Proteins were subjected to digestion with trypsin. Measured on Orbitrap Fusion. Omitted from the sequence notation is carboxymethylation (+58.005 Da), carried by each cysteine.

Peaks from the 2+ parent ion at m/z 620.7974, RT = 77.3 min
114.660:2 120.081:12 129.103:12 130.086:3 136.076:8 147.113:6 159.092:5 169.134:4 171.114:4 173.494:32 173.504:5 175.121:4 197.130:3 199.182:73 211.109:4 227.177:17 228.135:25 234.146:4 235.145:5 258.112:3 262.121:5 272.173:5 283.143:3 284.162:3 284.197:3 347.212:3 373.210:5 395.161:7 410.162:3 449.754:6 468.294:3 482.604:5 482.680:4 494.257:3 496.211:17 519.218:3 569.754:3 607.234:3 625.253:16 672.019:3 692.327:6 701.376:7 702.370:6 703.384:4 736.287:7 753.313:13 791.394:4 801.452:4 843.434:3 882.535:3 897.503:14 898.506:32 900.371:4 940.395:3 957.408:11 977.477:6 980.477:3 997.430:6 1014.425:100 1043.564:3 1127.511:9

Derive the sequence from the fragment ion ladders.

From precursor m/z 620.7974 and charge 2+, the neutral mass comes to 1239.580 Da.

y fragments, read from the C-terminus, starting with one water and one proton (19.018):
y1 147.113: +128.095 = K
y2 234.146: +87.033 = S
y3 395.161: +161.015 = C(+58.01)
y4 496.211: +101.050 = T
y5 625.253: +129.042 = E
y6 753.313: +128.060 = Q
y8 957.408: +204.095 = a gap that fits F + G (order open)
y9 1014.425: +57.017 = G
y10 1127.511: +113.086 = L/I
Subtracting the last y ion from MH+: 113.08 = L/I

b series, N-terminal end first, starting from the mass of a proton (1.007):
b2 227.177: +226.170 = maybe L/I + L/I
b3 284.197: +57.020 = G

What the steps support is LLG{204.095}QETCSK; they leave the rest open. Read L as L or I.

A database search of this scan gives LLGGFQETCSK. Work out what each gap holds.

Gap 204.095 -> GF (204.090)
Whole peptide: calculated 1239.581 Da, measured 1239.580.

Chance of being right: 99%
Peak assignments:
120.081,imm(F)
129.103,y1-H2O
130.086,y1-NH3
147.113,y1
171.114,internal LG
199.182,a2
227.177,b2
228.135,internal LGG
234.146,y2
262.121,internal GGF
284.197,b3
395.161,y3
496.211,y4
625.253,y5
736.287,y6-NH3
753.313,y6
957.408,y8
1014.425,y9
1127.511,y10